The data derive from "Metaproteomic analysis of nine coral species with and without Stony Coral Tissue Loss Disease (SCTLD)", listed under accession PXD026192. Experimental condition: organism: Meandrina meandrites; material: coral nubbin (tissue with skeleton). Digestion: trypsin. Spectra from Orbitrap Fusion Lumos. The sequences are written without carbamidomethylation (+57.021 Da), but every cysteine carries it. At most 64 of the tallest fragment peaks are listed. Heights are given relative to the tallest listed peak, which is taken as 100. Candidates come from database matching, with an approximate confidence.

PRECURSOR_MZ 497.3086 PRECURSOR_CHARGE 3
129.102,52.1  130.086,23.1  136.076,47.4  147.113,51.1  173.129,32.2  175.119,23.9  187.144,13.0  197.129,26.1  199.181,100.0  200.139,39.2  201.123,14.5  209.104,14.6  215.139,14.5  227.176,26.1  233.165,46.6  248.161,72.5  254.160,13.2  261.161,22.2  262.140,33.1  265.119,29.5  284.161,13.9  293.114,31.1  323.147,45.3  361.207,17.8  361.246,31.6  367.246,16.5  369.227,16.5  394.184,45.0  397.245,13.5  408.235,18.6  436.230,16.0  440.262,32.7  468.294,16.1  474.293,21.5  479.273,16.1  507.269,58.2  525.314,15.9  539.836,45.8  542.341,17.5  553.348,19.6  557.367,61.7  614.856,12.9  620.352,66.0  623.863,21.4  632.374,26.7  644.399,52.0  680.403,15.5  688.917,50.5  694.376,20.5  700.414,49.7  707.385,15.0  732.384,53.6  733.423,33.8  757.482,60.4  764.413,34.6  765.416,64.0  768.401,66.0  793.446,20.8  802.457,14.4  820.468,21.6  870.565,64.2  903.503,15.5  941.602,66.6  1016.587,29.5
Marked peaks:
* 147.113 = y1
* 248.161 = y2
* 361.246 = y3
* 557.367 = y5
* 644.399 = y6
* 757.482 = y7
* 870.565 = y8
* 941.602 = y9
* 539.836 = y10++
* 632.374 = y12++
* 688.917 = y13++
* 227.176 = b2
* 620.352 = b6
* 129.102 = y1-H2O
* 130.086 = y1-NH3
* 623.863 = y12-NH3++
* 680.403 = y13-NH3++
* 199.181 = a2
* 173.129 = internal LS-CO
* 187.144 = internal IT-CO
* 197.129 = internal PV
* 201.123 = internal LS
* 209.104 = internal HA
* 215.139 = internal IT
* 284.161 = internal SPV
* 323.147 = internal ANH
* 394.184 = internal ANHA
* 397.245 = internal LSPV
* 436.230 = internal LANH
Possible identities: {"ILANHAILSPVITK": "99%"}
Modifications: none; Error: +0.8 ppm; Matched intensity: 53%; Neutral mass: 1488.904 Da